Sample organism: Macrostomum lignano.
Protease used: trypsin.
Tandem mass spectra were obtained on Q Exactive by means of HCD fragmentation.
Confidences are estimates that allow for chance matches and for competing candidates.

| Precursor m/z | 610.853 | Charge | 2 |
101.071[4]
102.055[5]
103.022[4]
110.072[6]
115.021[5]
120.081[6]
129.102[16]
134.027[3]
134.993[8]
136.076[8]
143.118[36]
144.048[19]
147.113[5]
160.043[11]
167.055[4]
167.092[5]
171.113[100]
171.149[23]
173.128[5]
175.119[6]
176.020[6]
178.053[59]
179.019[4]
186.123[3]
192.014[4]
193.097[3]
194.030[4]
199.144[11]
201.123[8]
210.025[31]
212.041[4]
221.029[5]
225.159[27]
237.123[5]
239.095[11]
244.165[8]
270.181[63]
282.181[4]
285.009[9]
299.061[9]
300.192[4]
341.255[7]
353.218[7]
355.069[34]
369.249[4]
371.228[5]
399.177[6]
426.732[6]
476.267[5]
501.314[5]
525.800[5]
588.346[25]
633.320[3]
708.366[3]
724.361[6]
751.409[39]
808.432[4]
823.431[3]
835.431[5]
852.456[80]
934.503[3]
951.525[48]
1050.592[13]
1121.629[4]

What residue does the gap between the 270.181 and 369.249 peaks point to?
The gap comes to 99.068. The residue that fits is valine (V), residue mass 99.068.

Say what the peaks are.
- y1 +K, 147.11
- y2 +P, 244.17
- y4 +TR, 501.31
- y5 +S, 588.35
- y6 +Y, 751.41
- y7 +T, 852.46
- y7²⁺, 426.73
- y8 +V, 951.53
- y8²⁺, 476.27
- y9 +V, 1050.59
- y9²⁺, 525.80
- y10 +A, 1121.63
- b2 +VA, 171.11
- b3 +V, 270.18
- b4 +V, 369.25
- y1-H2O, 129.10
- y7-NH3, 835.43
- y8-NH3, 934.50
- a2, 143.12
- a4, 341.26
- internal-VV-CO, 171.15
- internal-VT-CO, 173.13
- internal-VV, 199.14
- internal-VT, 201.12
- internal-VVT-H2O, 282.18
- internal-VVT, 300.19
- internal-AVVT, 371.23
- Imm-Y, 136.08

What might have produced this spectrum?
1) VAVVTYSTRPK	0.99

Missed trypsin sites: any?
No site was missed.

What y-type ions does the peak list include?
y1, y2, y4, y5, y6, y7, y8, y9 and y10.